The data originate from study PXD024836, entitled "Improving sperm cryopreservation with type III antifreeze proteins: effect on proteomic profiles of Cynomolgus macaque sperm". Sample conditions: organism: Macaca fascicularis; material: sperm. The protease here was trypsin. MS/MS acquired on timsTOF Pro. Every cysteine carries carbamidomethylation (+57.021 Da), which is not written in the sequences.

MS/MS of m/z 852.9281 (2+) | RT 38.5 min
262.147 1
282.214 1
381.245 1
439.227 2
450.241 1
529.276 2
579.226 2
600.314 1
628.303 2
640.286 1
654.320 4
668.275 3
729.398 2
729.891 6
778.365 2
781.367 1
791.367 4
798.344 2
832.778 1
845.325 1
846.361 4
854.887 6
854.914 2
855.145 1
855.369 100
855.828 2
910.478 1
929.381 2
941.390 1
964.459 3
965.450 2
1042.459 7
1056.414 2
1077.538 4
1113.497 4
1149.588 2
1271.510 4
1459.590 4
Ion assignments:
- y2, 262.147
- y7, 778.365
- y8 2+, 439.227
- y9, 964.459
- y10, 1077.538
- y14 2+, 729.398
- b6, 628.303
- a6, 600.314
Sequence: SCPLVALSVQSTAESR - probable
Modifications: only the fixed ones | Calculated monoisotopic mass: 1703.8512 Da | Mass error: -5.6 ppm | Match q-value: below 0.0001 | Order taken from the database: S1-C2, P3-A6, Q10-E14, S15-R16